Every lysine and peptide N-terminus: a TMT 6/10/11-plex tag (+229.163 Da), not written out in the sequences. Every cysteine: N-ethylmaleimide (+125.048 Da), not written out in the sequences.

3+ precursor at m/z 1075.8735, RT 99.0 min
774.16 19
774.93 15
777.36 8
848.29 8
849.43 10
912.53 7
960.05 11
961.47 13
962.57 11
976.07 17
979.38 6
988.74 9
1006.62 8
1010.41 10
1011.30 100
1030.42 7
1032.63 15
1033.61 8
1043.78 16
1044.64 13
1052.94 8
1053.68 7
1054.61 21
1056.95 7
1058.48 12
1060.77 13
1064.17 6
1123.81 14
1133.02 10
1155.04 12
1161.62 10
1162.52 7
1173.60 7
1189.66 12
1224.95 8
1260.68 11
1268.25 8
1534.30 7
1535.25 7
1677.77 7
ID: NEMNCKEDQFQLSLLAAMGNTQR picked at isotope +1
Conf.: 0.80
Neutral mass: 3224.599 Da (M+1 peak)
Peak identities: 777.36 y7, 848.29 y8, 961.47 y9 or y17++, 976.07 b11++, 1032.63 b12++, 1123.81 b14-H2O++, 1133.02 b14++, 1161.62 y11, 1162.52 y11 iso1, 1224.95 b16++, 1677.77 y15

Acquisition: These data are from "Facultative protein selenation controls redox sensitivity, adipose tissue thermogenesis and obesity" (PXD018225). Sample origin: Mus musculus. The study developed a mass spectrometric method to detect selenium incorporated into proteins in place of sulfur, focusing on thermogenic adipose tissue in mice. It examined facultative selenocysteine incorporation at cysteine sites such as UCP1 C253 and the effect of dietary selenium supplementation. Proteins were cut into peptides with trypsin. Instrument = LTQ Orbitrap Velos; fragmentation = CID. Expect fragment mass errors of up to 0.5 m/z.